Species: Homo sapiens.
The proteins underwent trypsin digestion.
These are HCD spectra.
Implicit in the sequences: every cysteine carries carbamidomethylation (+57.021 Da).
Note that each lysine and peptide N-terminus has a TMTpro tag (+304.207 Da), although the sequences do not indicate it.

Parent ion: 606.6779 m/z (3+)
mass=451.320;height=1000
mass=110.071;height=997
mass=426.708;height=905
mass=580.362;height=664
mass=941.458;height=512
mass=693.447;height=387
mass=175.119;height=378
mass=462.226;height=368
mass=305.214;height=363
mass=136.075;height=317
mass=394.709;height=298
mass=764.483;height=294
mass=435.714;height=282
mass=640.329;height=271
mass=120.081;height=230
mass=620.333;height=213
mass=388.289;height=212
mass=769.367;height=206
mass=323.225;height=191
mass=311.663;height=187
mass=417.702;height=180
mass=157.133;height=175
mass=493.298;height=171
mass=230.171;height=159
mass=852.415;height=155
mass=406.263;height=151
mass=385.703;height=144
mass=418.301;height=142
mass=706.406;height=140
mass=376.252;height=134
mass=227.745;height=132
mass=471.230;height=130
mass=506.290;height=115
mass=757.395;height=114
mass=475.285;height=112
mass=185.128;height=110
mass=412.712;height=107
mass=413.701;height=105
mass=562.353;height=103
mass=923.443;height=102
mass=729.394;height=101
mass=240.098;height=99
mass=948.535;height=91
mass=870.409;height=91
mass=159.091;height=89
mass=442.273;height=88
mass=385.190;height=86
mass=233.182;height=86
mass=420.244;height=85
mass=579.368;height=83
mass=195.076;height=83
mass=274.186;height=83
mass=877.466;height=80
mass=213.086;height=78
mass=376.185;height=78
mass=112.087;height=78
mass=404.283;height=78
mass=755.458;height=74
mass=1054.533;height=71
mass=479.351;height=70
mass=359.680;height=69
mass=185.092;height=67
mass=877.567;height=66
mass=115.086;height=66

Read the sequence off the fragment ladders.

The 3+ precursor ion, m/z 606.6779, has neutral mass 1817.012 Da.

Reading the y ions from the C-terminus, with water plus a proton (19.018) as the start:
y1 451.320: +432.302 = K(+304.21)
y2 580.362: +129.042 = E
y3 693.447: +113.085 = L/I
y4 764.483: +71.036 = A
y5 877.567: +113.084 = L/I
The last y ion falls 940.45 short of MH+, which corresponds to an unread stretch

b ions read from the N-terminal end; the starting point is a proton (1.007):
b1 406.263: +405.256 = T with the terminal +304.21
b2 493.298: +87.035 = S
b3 640.329: +147.031 = M(+15.99)
b4 769.367: +129.038 = E
b5 870.409: +101.042 = T
b6 941.458: +71.049 = A
b7 1054.533: +113.075 = L/I

Calculated mass 1817.010 Da; matched peptide TSM(ox)ETALALEK. These steps cannot tell L from I.

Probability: 99%
Fragment assignments:
y_1: 451.320
y_2: 580.362
y_3: 693.447
y_4: 764.483
y_5: 877.567
b_1: 406.263
b_2: 493.298
b_3: 640.329
b_4: 769.367
b_5: 870.409
b_6: 941.458
b_7: 1054.533
y_2-18: 562.353
b_2-18: 475.285
b_5-18: 852.415
b_6-18: 923.443
intact tag: 305.214